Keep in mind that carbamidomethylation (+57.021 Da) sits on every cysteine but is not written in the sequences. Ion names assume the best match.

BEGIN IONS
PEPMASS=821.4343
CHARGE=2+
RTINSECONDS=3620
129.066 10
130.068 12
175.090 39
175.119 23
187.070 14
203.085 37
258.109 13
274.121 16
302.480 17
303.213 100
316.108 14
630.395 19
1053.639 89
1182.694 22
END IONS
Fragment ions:
  129.066 int. AG
  175.090 a2
  175.119 y1
  187.070 int. GE
  203.085 b2
  258.109 int. AGE
  274.121 b3
  303.213 y2
  630.395 y5
  1053.639 y9
  1182.694 y10
Candidate: MAAGEEPLNVVIDKR
Probability: 99%
Mods: none
Theoretical neutral mass: 1640.8556 Da
Precursor error: -0.9 ppm
Share of listed intensity explained: 90%
Bond coverage: 7 of 14
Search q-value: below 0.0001
Order not shown by the fragments: M1-A2, G4-E5, P7-V10, V11-D13

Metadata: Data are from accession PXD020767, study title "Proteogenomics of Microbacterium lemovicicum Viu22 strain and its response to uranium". The sample analysed here came from Microbacterium sp. LEw-1055. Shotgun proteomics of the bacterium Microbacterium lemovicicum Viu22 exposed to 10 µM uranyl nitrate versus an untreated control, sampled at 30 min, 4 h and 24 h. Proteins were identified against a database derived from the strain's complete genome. The sample: strain: Viu22. The digest was prepared with trypsin. Instrument = Q Exactive HF.